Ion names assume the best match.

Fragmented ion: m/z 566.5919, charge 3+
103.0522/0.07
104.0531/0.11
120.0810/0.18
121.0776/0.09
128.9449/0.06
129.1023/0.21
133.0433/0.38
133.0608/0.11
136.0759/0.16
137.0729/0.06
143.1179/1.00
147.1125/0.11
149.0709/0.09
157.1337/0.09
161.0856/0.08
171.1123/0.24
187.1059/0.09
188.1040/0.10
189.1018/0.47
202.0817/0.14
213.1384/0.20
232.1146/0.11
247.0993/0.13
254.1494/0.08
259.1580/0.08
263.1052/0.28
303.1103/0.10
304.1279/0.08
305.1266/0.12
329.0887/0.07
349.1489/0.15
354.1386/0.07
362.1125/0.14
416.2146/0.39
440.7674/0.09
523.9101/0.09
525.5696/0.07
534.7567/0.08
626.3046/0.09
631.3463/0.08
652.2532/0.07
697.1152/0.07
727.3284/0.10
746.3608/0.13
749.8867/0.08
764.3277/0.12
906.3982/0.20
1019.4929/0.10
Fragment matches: 147.1125 = y1, 416.2146 = y4, 631.3463 = y6, 746.3608 = y7, 906.3982 = y8, 1019.4929 = y9, 764.3277 = y13++, 171.1123 = b2, 129.1023 = y1-H2O, 143.1179 = a2, 349.1489 = int. SNF, 362.1125 = int. C(+57.02)SN, 120.0810 = imm. F, 133.0433 = imm. C(cam)
Candidates, best first: {"GIC(+57.02)SNFLC(+57.02)DSKPGDK": "near certain"}
Chemical formula: C70H112N20O25S2
Calculated mass: 1696.7549 Da
Precursor error: -0.6 ppm
Precursor neutral mass: 1696.754 Da
Stretches of unproven order: G1-I2, C3-F6, S10-K11, P12-D14

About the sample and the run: Species: Physcomitrium patens. The sample: material: protonema; treatment: high light; time: 1 h; mixed genotypes: wild type background (plastid roGFP2 sensor line) and gr1 knockout. Cleavage enzyme: trypsin. Which instrument and fragmentation? Q Exactive and HCD.